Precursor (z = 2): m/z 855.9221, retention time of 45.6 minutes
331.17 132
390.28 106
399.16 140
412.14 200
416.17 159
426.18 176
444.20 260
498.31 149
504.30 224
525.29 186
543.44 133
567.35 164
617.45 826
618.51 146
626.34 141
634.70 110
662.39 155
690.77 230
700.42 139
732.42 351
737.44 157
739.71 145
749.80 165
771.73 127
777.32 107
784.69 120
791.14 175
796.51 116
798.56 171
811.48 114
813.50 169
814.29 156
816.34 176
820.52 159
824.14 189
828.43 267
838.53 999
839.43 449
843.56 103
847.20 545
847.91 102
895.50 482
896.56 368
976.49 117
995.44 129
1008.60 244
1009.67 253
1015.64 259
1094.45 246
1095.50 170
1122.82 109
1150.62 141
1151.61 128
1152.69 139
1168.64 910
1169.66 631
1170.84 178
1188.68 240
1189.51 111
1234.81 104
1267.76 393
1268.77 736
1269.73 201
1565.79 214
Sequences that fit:
#1 GSADIVC[+57.0215]LYDINKDK (near certain)
PTMs: carbamidomethylation on C7 | Theoretical neutral mass: 1709.8294 Da | Precursor error: +0.1 ppm | Matched intensity: 43% | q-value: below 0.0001 | From protein: L-lactate dehydrogenase (ldh, U1FA75) | Organism: Cutibacterium granulosum | Precursor neutral mass: 1709.830 Da
Peak labels: 390.28 (y3) | 504.30 (y4) | 617.45 (y5) | 732.42 (y6) | 895.50 (y7) | 1008.60 (y8) | 1168.64 (y9) | 1267.76 (y10) | 331.17 (b4) | 444.20 (b5) | 543.44 (b6) | 816.34 (b8) | 1094.45 (b10) | 1150.62 (y9-H2O) | 426.18 (b5-H2O) | 525.29 (b6-H2O) | 416.17 (a5) | 847.20 (precursor-H2O 2+) | 618.51 (y5 isotope) | 1095.50 (b10 isotope) | 1169.66 (y9 isotope)

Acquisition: The sample was taken from Cutibacterium granulosum DSM 20700. Enzyme: trypsin. Instrument and fragmentation method: Orbitrap Fusion Lumos, CID. Low-resolution MS/MS; allow 0.5 m/z on fragment masses.